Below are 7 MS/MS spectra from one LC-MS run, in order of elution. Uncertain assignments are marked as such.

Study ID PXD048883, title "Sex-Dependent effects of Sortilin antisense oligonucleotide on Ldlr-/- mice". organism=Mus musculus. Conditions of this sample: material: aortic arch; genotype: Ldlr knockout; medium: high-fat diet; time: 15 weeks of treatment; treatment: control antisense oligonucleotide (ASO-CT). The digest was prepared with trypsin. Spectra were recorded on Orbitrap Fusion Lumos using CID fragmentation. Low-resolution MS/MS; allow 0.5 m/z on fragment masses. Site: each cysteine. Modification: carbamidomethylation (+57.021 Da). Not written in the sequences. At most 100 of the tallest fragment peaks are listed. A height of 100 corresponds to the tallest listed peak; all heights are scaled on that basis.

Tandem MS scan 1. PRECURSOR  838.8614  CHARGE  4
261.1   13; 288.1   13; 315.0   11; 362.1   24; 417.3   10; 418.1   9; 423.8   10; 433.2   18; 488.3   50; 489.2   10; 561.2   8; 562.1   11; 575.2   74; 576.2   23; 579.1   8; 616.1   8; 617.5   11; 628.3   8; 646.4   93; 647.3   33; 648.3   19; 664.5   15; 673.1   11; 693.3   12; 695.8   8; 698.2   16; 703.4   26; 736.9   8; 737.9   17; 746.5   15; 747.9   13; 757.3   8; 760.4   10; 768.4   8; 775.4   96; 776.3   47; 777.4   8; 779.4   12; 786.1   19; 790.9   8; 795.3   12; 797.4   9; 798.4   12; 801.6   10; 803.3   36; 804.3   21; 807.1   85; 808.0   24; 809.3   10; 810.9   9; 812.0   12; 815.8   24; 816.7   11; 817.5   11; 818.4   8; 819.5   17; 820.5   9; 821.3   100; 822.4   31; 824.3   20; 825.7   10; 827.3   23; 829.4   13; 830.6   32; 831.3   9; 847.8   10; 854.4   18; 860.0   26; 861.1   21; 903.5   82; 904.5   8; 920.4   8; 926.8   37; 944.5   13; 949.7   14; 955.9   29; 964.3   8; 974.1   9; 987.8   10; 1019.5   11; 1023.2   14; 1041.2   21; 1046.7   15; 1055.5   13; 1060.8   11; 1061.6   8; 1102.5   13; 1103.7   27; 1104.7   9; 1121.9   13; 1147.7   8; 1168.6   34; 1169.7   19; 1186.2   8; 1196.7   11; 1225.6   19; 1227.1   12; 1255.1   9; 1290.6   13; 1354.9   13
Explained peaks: 417.3 y3; 488.3 y4; 575.2 y5; 646.4 y6; 775.4 y7; 903.5 y9; 695.8 y13++; 760.4 y14++; 1103.7 b20++; 1225.6 b22++; 926.8 b26+++; 757.3 y7-H2O; 829.4 y8-NH3; 288.1 y2 or y5++; 489.2 y4 isotope; 576.2 y5 isotope; 647.3 y6 isotope; 776.3 y7 isotope; 904.5 y9 isotope
Possible identities:
#1 TAM(+15.99)STPHVAEPAENEHDEQDEN(+0.98)GAEASAELR - fair, 75%
#2 TAM(+15.99)STPHVAEPAENEHDEQ(+0.98)DENGAEASAELR - speculative, 15%
#3 TAM(+15.99)STPHVAEPAEN(+0.98)EHDEQDENGAEASAELR - speculative, 5%
These differ only in where the modification sits.
Species: Mus musculus

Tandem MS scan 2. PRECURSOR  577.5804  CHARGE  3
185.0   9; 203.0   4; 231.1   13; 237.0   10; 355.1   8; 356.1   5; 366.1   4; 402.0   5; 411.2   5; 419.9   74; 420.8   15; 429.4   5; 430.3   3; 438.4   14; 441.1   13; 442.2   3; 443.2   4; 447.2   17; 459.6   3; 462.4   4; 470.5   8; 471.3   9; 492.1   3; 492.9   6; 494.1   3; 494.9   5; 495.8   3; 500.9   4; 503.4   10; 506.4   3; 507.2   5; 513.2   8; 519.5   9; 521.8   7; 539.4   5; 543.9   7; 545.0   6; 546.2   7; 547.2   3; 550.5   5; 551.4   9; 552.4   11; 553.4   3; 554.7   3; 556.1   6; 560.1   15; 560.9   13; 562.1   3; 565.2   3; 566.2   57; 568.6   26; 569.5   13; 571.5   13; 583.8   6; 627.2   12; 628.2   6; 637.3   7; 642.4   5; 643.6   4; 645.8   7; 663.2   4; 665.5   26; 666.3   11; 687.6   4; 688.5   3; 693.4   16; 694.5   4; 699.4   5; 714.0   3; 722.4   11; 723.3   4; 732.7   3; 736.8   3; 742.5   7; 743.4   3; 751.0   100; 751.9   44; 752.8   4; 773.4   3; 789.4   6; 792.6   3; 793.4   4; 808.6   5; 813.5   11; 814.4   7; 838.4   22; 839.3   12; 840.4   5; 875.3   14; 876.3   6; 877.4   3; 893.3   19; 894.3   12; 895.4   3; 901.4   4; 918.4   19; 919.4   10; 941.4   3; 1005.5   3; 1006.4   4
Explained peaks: 441.1 y3; 627.2 y4; 838.4 y6; 419.9 y6++; 583.8 y9++; 665.5 y10++; 722.4 y11++; 751.0 y12++; 231.1 b2; 565.2 b5; 893.3 b8; 447.2 b8++; 875.3 b8-H2O; 203.0 a2; 442.2 y3 isotope; 628.2 y4 isotope; 839.3 y6 isotope; 894.3 b8 isotope
Possible identities:
#1 N(+0.98)DGNYRGDPNWFM(+15.99)K - good, 90%
Precursor mass error: +2.3 ppm; Species: Mus musculus

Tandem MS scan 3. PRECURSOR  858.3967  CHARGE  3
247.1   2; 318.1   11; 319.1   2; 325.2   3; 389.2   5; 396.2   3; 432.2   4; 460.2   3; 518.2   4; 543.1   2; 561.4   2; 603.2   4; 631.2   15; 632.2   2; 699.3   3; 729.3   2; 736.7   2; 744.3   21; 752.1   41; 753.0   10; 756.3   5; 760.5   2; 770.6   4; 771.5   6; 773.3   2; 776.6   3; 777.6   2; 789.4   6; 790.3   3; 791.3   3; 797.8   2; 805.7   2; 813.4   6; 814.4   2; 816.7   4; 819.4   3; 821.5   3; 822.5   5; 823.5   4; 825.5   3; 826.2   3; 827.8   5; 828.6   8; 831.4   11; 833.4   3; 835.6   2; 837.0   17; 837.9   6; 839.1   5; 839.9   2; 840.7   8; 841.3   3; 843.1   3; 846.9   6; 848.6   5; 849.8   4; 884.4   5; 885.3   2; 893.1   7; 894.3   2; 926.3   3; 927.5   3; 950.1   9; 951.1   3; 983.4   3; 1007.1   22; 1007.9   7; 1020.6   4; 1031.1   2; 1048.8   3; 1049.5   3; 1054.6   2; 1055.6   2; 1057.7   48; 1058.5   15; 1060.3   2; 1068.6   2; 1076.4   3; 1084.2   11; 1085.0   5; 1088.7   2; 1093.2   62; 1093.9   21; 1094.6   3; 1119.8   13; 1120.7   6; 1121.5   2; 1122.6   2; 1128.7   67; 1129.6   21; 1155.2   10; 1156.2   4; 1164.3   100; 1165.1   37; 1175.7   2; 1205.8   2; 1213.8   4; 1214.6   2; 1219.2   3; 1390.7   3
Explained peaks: 699.3 y6; 884.4 y8; 983.4 y9; 1054.6 y10; 950.1 y18++; 1007.1 y19++; 1057.7 y20++; 1093.2 y21++; 1128.7 y22++; 1164.3 y23++; 247.1 b2; 318.1 b3; 389.2 b4; 460.2 b5; 561.4 b6; 1084.2 y21-H2O++; 1119.8 y22-H2O++; 1155.2 y23-H2O++
Possible identities:
#1 M(+15.99)VAAATNN(+0.98)LCEAANAAVQGHASQEK - tentative, 55%
#2 M(+15.99)VAAATNNLCEAAN(+0.98)AAVQGHASQEK - speculative, 20%
#3 M(+15.99)VAAATN(+0.98)NLCEAANAAVQGHASQEK - speculative, 10%
These differ only in where the modification sits.
Species: Mus musculus

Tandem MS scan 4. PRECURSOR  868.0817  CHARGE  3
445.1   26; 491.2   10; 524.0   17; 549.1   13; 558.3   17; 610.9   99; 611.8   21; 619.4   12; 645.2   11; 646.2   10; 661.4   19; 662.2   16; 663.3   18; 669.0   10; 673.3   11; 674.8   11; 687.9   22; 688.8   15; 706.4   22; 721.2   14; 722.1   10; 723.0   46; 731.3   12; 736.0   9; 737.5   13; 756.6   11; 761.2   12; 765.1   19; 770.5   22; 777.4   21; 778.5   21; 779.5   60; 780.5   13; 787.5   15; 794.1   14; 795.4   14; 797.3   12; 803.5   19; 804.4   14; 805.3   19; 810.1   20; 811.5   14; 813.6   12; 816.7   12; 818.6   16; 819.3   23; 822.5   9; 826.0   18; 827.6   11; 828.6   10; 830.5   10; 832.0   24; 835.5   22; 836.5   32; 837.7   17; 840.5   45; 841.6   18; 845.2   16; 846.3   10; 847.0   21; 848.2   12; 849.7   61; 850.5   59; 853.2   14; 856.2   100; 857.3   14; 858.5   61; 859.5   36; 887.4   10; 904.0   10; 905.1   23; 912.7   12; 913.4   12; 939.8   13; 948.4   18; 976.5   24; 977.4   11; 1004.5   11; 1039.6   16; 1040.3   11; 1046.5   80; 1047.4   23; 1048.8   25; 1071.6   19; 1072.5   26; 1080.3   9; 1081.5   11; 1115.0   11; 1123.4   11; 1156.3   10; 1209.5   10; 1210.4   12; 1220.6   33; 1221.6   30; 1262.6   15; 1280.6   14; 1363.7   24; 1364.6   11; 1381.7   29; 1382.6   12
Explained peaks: 619.4 y7; 706.4 y8; 777.4 y9; 976.5 y11; 1220.6 y13; 610.9 y13++; 661.4 y14++; 1048.8 y21++; 1209.5 b10; 1280.6 b11; 1381.7 b12; 813.6 b14++; 948.4 b17++; 1156.3 b22++; 887.4 y10-H2O; 1262.6 b11-H2O; 491.2 y5 or b8++; 977.4 y11 isotope; 1221.6 y13 isotope; 1382.6 b12 isotope
Possible identities:
#1 ENFDPLQHVEATPM(+15.99)AQASGASISGK at M+1 - good, 95%
Species: Mus musculus

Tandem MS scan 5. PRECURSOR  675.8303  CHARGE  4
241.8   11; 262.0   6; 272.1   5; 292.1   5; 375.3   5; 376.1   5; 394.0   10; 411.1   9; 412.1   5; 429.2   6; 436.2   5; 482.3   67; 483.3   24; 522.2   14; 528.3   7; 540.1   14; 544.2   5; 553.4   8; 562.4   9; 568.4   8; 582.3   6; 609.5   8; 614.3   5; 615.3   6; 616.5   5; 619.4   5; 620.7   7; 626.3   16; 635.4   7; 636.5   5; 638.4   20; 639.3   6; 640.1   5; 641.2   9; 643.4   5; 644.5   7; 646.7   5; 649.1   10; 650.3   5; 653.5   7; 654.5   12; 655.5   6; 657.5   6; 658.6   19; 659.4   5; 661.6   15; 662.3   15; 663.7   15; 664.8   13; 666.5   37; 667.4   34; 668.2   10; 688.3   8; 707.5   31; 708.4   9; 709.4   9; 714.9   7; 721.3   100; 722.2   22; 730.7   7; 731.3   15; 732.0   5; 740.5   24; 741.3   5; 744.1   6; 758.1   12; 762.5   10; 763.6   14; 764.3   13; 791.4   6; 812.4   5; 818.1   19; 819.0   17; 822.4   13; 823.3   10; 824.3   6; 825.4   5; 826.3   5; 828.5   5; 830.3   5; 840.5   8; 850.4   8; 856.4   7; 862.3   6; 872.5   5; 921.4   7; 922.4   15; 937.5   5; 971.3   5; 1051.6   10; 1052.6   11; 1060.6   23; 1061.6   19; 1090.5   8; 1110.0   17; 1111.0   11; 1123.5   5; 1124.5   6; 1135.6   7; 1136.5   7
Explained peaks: 272.1 y2; 482.3 y4; 241.8 y4++; 638.4 y6; 856.4 y8; 721.3 y20+++; 411.1 b3; 540.1 b4; 654.5 b11++; 872.5 b15++; 1060.6 b19++; 707.5 b19+++; 1110.0 b20++; 740.5 b20+++; 522.2 b4-H2O; 1051.6 b19-H2O++; 483.3 y4 isotope; 639.3 y6 isotope
Possible identities:
#1 CSYQ(+0.98)PTM(+15.99)EGVHTVHVTFAGVPIPR - good, 85%
Precursor mass error: +3.1 ppm; Species: Mus musculus

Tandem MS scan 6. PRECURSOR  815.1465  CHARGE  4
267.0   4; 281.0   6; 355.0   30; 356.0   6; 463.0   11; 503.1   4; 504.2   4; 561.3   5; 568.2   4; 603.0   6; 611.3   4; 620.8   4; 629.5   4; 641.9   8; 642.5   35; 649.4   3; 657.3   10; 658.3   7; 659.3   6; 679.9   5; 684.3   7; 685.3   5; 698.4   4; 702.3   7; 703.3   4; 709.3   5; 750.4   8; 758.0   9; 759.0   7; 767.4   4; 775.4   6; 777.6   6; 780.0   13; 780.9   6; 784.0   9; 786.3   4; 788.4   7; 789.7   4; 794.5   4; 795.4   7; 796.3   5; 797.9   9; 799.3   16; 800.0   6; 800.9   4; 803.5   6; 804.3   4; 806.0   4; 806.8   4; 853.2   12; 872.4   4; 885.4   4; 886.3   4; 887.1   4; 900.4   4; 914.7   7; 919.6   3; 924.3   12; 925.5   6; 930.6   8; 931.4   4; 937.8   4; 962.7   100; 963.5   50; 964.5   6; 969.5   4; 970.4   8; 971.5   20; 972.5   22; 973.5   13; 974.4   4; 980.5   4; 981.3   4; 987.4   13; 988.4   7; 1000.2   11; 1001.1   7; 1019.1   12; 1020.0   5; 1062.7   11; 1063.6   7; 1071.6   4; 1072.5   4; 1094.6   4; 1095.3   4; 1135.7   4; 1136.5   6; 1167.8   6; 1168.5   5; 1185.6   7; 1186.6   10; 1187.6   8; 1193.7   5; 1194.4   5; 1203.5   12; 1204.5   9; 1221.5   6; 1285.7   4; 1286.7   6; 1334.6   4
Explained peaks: 561.3 y5; 698.4 y6; 924.3 y8; 463.0 y8++; 1094.6 y10; 962.7 y17++; 1019.1 y18++; 1062.7 y19++; 758.0 y20+++; 853.2 y23+++; 702.3 b7; 872.4 b9; 987.4 b10; 1221.5 b12; 1334.6 b13; 1203.5 b12-H2O; 703.3 b7 isotope; 925.5 y8 isotope; 988.4 b10 isotope; 1204.5 b12-H2O isotope
Possible identities:
#1 PYGPTSVGLDFSLPGM(+15.99)EHVYGIPEHADSLR - fair, 75%
#2 PYGPTSVGLDFSLP(+15.99)GMEHVYGIPEHADSLR - speculative, 20%
These differ only in where the modification sits.
Species: Mus musculus

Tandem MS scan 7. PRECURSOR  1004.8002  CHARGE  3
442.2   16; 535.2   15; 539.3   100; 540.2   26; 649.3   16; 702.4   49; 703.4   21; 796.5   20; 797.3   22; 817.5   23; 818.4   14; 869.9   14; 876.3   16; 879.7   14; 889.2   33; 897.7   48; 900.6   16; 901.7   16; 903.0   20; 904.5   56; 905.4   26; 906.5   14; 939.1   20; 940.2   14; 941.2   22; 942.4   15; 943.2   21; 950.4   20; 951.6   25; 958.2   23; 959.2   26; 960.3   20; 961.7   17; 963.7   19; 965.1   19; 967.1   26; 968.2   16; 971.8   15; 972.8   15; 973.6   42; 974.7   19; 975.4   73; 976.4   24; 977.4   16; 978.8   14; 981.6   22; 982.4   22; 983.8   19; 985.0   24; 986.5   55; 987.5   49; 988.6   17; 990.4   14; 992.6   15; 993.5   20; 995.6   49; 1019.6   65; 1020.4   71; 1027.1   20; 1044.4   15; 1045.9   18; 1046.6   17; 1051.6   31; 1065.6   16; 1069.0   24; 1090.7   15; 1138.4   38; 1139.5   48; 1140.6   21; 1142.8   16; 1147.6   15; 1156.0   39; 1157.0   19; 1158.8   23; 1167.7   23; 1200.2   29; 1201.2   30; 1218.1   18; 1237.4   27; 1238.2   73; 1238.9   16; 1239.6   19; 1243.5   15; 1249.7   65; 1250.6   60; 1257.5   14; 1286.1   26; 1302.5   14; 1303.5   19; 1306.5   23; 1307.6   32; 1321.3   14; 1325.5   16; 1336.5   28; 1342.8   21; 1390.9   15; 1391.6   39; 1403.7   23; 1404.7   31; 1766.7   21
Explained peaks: no assignments
Possible identities: not identified